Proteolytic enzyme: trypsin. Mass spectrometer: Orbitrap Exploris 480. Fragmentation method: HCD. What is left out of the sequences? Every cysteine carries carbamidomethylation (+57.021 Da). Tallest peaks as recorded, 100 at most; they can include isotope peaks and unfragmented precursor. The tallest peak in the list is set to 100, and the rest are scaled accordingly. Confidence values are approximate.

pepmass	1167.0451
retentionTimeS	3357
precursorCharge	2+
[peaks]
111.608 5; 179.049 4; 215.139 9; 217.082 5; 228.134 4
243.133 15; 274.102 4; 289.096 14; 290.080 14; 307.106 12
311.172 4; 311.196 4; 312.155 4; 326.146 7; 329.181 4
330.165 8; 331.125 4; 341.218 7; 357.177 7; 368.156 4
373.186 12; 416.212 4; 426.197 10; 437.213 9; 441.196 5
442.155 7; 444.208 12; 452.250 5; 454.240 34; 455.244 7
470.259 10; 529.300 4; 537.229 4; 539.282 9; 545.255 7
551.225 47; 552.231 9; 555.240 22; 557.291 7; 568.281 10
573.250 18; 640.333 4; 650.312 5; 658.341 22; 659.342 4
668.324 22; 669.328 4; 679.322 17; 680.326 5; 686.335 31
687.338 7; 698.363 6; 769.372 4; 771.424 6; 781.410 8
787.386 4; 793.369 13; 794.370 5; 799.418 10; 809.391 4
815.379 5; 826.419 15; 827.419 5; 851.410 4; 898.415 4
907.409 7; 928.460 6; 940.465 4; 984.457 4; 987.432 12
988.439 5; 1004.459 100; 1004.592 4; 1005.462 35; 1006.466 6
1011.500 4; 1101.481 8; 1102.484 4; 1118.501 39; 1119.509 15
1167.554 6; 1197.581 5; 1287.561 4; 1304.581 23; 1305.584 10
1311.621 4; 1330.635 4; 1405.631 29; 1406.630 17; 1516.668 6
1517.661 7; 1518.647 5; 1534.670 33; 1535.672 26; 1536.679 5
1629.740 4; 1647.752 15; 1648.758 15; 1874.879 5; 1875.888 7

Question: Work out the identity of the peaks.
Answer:
y1: 179.049
y2: 307.106
y4: 551.225
y5: 679.322
y6: 793.369
y7: 907.409
y8: 1004.459
y9: 1118.501
y10: 1304.581
y11: 1405.631
y12: 1534.670
y13: 1647.752
y16: 1874.879
b2: 243.133
b3: 330.165
b6: 573.250
b7: 686.335
b8: 799.418
b9: 928.460
b17^2+: 940.465
y2-18: 289.096
y2-17: 290.080
y8-17: 987.432
y9-17: 1101.481
y10-17: 1287.561
y12-18: 1516.668
y13-18: 1629.740
y13-18^2+: 815.379
b3-18: 312.155
b4-18: 441.196
b6-18: 555.240
b7-18: 668.324
b8-18: 781.410
b10-18: 1011.500
b11-18: 1197.581
b12-18: 1311.621
a2: 215.139
a6: 545.255
a7: 658.341
a8: 771.424
internal-ES: 217.082
internal-GGL: 228.134
internal-SEG: 274.102
internal-NPN: 326.146
internal-SEGG: 331.125
internal-GGLI: 341.218
internal-EGGL: 357.177
internal-PFQ: 373.186
internal-PNNK: 454.240
internal-PNNKPF: 698.363
internal-PNNK isotope: 455.244
y4 isotope: 552.231
a7 isotope: 659.342
b7-18 isotope: 669.328
y5 isotope: 680.326
b7 isotope: 687.338
y6 isotope: 794.370
y8-17 isotope: 988.439
y8 isotope: 1005.462
y8 2nd isotope: 1006.466
y9-17 isotope: 1102.484
y9 isotope: 1119.509
y10 isotope: 1305.584
y11 isotope: 1406.630
y12-18 isotope: 1517.661
y12 isotope: 1535.672
y12 2nd isotope: 1536.679
y13 isotope: 1648.758
y16 isotope: 1875.888

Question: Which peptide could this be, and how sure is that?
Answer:
1) IESEGGLIETWNPNNKPFQC (99%)

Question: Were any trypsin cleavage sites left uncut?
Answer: The peptide contains none.

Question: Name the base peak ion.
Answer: m/z 1004.459 represents y8, namely the last 8 residues (PNNKPFQC), charge 1+.

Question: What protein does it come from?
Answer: Glycinin G1 (GY1, P04776, Glycine max), residues 45 to 64.